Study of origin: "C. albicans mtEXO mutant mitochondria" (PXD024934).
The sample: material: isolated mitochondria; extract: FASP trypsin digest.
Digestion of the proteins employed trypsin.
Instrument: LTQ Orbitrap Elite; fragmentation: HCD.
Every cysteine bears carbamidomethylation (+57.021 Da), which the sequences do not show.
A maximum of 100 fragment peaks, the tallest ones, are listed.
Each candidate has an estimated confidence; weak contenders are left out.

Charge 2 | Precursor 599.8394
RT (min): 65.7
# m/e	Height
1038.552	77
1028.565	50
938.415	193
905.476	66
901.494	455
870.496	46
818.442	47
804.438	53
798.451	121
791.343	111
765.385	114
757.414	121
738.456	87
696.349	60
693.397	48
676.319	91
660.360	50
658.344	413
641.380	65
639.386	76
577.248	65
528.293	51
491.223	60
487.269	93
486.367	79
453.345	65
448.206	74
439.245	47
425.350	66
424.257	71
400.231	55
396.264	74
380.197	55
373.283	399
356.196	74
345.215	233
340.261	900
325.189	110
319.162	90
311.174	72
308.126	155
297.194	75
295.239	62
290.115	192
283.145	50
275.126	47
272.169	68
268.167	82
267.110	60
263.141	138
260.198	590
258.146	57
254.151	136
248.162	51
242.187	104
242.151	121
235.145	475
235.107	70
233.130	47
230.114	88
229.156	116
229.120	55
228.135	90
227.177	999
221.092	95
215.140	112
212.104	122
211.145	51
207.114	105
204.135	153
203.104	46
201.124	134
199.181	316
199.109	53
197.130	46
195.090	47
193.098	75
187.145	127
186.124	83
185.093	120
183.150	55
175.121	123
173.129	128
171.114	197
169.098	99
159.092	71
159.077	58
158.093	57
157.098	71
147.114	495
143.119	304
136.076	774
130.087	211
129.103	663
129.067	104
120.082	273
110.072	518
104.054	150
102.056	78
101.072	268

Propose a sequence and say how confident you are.
#1 GLGTLVPSEPTK 99%

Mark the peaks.
129.103	y1-H2O+
147.114	y1+
658.344	y6+
143.119	a2+
345.215	y3+
130.087	y1-NH3+
171.114	b2+
757.414	y7+
228.135	b3+
102.056	E immonium
311.174	b4-H2O+
424.257	b5-H2O+
248.162	y2+
1028.565	y10+
870.496	y8+
Further peaks fit a co-eluting peptide: GATIKPAVLQIEHHPYLQQPR [z=4] - b2+ 129.067, y1+ 175.121, b3+ 230.114, y3+ 400.231, y4+ 528.293, b7+ 639.386, y5+ 641.380, b8+ 738.456, y6+ 804.438, y7+ 901.494, y8+ 1038.552